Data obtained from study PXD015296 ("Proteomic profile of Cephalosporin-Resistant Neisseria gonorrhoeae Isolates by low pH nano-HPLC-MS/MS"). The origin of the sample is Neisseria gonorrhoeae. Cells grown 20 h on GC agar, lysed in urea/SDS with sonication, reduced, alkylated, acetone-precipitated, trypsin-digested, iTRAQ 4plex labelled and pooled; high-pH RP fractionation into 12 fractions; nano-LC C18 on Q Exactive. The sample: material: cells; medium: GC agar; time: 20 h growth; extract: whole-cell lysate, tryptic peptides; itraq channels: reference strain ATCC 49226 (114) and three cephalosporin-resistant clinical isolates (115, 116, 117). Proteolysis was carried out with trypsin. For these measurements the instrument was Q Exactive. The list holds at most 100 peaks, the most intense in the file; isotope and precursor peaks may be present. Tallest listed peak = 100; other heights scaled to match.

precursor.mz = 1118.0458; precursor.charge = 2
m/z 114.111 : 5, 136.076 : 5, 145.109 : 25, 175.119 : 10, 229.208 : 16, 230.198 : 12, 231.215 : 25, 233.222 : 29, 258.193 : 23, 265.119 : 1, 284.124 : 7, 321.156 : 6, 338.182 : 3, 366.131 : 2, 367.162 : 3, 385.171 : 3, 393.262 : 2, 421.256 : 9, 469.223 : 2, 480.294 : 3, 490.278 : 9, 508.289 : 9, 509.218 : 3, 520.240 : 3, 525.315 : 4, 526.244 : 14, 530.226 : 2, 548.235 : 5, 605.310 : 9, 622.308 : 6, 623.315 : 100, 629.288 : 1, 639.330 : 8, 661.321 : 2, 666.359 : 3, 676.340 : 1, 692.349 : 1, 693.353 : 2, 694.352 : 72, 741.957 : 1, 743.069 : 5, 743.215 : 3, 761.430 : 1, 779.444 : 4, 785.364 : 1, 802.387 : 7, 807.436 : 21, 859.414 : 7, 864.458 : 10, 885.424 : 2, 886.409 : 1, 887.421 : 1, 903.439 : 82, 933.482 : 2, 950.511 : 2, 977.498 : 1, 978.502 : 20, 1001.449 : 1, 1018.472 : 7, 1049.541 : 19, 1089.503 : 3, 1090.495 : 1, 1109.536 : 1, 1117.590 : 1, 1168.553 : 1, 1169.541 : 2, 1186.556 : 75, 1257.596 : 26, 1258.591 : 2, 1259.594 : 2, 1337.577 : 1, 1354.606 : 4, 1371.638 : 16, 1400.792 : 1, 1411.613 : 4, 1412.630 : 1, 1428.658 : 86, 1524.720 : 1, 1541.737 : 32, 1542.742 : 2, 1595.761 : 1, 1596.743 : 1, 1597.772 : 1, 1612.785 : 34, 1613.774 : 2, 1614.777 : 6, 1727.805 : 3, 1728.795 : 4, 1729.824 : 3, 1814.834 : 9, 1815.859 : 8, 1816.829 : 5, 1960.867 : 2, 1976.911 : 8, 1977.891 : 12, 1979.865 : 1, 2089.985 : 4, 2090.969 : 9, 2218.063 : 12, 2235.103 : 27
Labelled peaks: 175.119 -> y1; 338.182 -> y2; 469.223 -> y3; 526.244 -> y4; 639.330 -> y5; 802.387 -> y6; 903.439 -> y7; 1018.472 -> y8; 1089.503 -> y9; 1186.556 -> y10; 1257.596 -> y11; 1371.638 -> y12; 1428.658 -> y13; 1541.737 -> y14; 1612.785 -> y15; 1727.805 -> y16; 1814.834 -> y17; 1977.891 -> y18; 258.193 -> b1; 421.256 -> b2; 508.289 -> b3; 623.315 -> b4; 694.352 -> b5; 807.436 -> b6; 864.458 -> b7; 978.502 -> b8; 1049.541 -> b9; 321.156 -> y2-NH3; 509.218 -> y4-NH3; 622.308 -> y5-NH3; 785.364 -> y6-NH3; 885.424 -> y7-H2O; 886.409 -> y7-NH3; 1168.553 -> y10-H2O; 1354.606 -> y12-NH3; 1524.720 -> y14-NH3; 1595.761 -> y15-NH3; 1960.867 -> y18-NH3; 490.278 -> b3-H2O; 605.310 -> b4-H2O; 676.340 -> b5-H2O; 230.198 -> a1; 393.262 -> a2; 480.294 -> a3; 666.359 -> a5; 779.444 -> a6; 950.511 -> a8; 1109.536 -> precursor-NH3++; 265.119 -> int(TY); 284.124 -> int(PAD); 366.131 -> int(YSD); 385.171 -> int(PADT); 548.235 -> int(PADTY); 661.321 -> int(PADTYI); 136.076 -> immonium Y; 145.109 -> cleaved tag; 114.111 -> reporter; 1258.591 -> y11 13C; 1259.594 -> y11 13C2; 1542.742 -> y14 13C; 1728.795 -> y16 13C
Proposed sequence: (+144.10)-LYSDALGNAPADTYIGMYR, probability 0.99
Molecular formula: C97[13C]3H151N24[15N]O31S | Calculated mass: 2234.0800 Da | Share of listed intensity explained: 80% | Backbone bonds with an ion: 18 of 18 | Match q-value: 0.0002 | Precursor neutral mass: 2234.077 Da | Residues the ladder does not order: none